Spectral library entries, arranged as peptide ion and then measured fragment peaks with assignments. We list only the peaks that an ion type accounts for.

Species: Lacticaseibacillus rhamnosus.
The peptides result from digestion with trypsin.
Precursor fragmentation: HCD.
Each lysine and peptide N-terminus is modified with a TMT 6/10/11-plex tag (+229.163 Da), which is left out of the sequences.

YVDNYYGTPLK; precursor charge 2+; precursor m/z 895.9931
230.170/81.9 [cleaved tag]
365.239/19.5 [a1]
376.276/52.1 [y1]
393.234/47.7 [b1]
464.308/10.2 [a2]
492.301/22.4 [b2]
586.413/100.0 [y3]
607.329/75.5 [b3]
687.464/9.3 [y4]
721.372/31.6 [b4]
744.482/35.4 [y5]
856.441/12.7 [a5]
884.437/29.2 [b5]
886.982/9.2 [precursor-H2O++]
887.484/32.2 [precursor-NH3++]
907.547/28.1 [y6]
1070.610/10.1 [y7]
1104.520/13.5 [b7]
1177.569/5.3 [a8]
1178.570/5.7 [a8 isotope]
1184.649/21.3 [y8]
1185.652/21.4 [y8 isotope]
1205.570/25.1 [b8]
1299.681/12.2 [y9]
1300.683/12.3 [y9 isotope]
1398.742/10.5 [y10]
1399.751/12.7 [y10 isotope]
1415.705/5.1 [b10]
1416.708/8.5 [b10 isotope]
Match confidence: 99%